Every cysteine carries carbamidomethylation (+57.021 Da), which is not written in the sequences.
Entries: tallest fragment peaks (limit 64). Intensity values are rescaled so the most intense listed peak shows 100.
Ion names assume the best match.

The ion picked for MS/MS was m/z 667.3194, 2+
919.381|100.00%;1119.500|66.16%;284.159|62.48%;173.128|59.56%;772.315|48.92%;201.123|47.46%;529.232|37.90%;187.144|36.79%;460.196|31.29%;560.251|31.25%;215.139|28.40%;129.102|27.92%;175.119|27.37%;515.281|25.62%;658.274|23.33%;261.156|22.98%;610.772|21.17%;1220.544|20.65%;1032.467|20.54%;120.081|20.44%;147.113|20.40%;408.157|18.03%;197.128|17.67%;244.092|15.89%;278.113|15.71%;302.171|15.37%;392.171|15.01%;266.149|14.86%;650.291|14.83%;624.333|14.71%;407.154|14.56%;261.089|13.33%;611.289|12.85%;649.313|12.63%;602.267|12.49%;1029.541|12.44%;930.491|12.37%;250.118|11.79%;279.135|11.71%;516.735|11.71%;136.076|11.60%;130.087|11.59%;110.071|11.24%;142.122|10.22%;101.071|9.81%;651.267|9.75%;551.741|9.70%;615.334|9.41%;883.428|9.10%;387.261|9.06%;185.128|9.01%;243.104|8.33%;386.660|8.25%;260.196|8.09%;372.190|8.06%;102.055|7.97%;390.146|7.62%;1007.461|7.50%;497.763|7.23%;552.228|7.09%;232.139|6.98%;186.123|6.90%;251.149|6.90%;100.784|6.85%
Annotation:
  175.119 y(1)
  232.139 y(2)
  392.171 y(3)
  529.232 y(4)
  658.274 y(5)
  772.315 y(6)
  386.660 y(6)²⁺
  919.381 y(7)
  460.196 y(7)²⁺
  1032.467 y(8)
  516.735 y(8)²⁺
  1119.500 y(9)
  560.251 y(9)²⁺
  1220.544 y(10)
  610.772 y(10)²⁺
  215.139 b(2)
  302.171 b(3)
  551.741 y(9)-NH3²⁺
  602.267 y(10)-NH3²⁺
  197.128 b(2)-H2O
  284.159 b(3)-H2O
  187.144 a(2)
  173.128 int SI-CO
  201.123 int SI
  244.092 int NE
  102.055 imm E
  110.071 imm H
  120.081 imm F
Possible sequences:
#1 ITSIFNEHCGR - 99%
Molecular formula: C56H88N18O18S
Precursor mass error: -0.2 ppm
Share of listed intensity explained: 65%
Stretches of unproven order: none

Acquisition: Proteins were cut into peptides with trypsin. Fragment ions were generated by HCD.